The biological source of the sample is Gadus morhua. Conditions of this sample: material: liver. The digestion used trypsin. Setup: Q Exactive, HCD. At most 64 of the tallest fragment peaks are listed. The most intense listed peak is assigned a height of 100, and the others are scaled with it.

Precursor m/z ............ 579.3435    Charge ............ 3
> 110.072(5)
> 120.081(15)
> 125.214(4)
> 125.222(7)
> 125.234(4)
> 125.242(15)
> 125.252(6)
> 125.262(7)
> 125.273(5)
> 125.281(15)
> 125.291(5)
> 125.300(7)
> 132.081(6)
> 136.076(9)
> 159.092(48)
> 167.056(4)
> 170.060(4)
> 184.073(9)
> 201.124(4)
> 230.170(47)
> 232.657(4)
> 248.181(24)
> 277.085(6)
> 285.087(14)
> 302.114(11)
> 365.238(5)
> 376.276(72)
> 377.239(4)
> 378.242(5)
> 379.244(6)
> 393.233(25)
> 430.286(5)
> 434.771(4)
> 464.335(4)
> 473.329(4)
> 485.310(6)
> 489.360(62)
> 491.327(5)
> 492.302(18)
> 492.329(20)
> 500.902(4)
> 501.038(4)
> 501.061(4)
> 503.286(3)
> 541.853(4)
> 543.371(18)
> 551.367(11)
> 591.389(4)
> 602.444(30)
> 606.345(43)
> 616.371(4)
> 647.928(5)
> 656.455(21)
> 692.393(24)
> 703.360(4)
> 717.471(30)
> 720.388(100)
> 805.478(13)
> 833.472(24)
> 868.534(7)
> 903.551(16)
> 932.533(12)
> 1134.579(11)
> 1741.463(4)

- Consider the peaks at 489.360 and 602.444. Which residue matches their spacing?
  A residue mass of 113.084, that of leucine or isoleucine (L/I), matches the observed gap of 113.084.

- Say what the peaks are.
  * 720.388 = b4
* 376.276 = y1
* 489.360 = y2
* 159.092 = imm W
* 230.170 = whole tag
* 606.345 = b3
* 602.444 = y3
* 717.471 = y4
* 393.233 = b1
* 833.472 = b5
* 692.393 = a4
* 492.302 = b2
* 903.551 = y5
* 805.478 = a5
* 302.114 = int WD
* 1134.579 = b7
* 136.076 = imm Y
* 365.238 = a1
* 703.360 = b4-NH3

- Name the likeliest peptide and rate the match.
  [+229.1629]-YVNNIWDLLK[+229.1629] [0.99]

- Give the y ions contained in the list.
  y1, y2, y3, y4 and y5.

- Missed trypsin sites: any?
  It has none.